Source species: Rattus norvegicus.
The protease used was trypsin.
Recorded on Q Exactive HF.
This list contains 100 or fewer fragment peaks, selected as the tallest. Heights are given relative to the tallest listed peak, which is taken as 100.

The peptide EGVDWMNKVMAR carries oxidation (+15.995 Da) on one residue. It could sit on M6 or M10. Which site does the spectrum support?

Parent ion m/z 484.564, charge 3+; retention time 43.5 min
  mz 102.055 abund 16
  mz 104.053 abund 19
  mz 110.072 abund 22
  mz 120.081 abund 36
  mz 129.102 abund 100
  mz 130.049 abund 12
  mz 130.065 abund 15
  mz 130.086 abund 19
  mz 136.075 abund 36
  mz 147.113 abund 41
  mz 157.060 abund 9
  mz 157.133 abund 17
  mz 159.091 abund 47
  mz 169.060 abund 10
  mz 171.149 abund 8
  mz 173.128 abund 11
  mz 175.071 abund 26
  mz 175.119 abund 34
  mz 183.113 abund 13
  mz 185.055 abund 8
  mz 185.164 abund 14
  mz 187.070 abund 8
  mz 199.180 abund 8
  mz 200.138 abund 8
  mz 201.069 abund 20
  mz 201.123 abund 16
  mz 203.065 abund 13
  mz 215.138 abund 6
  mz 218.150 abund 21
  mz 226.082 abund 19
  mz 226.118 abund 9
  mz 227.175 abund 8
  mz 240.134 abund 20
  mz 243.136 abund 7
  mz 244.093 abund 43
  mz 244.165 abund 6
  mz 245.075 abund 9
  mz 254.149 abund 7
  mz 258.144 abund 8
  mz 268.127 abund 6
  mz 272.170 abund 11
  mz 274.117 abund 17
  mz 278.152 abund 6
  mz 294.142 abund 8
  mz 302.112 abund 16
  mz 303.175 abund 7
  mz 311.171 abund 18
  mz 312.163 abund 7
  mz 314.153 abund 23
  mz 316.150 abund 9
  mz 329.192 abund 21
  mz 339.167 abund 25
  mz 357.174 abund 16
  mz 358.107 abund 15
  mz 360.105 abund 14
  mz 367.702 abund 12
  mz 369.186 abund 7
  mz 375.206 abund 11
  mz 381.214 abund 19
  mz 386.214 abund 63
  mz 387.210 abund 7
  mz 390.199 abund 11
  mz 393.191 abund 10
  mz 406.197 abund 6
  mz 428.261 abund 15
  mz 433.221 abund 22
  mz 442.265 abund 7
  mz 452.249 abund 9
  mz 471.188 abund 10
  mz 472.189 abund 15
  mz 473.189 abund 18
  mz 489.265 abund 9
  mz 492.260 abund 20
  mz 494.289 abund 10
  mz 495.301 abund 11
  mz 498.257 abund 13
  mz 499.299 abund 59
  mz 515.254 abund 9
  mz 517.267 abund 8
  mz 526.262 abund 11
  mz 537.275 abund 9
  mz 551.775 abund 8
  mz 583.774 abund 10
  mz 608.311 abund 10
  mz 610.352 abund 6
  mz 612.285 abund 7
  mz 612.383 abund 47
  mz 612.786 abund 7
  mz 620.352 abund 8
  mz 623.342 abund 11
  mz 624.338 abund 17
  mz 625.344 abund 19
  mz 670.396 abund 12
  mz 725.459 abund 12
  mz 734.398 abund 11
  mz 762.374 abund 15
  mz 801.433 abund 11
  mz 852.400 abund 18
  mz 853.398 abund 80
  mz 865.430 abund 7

Judged by y6++ at 367.702, y4+ at 492.260 and y6+ at 734.398, the fit is to M10 and not to M6. The modification resides on M10; written in full, EGVDWMNKVM[Oxidation]AR.

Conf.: 0.99
Ion assignments:
102.055  a1+
104.053  immonium M
159.091  immonium W
169.060  b2-H2O+
175.119  y1+
187.070  b2+
258.144  a3+
268.127  b3-H2O+
329.192  y3-CH4SO+
367.702  y6++
393.191  y3+
428.261  y4-CH4SO+
433.221  y7++
492.260  y4+
526.262  y8++
551.775  y9-CH4SO++
583.774  y9++
620.352  y5+
670.396  y6-CH4SO+
734.398  y6+
865.430  y7+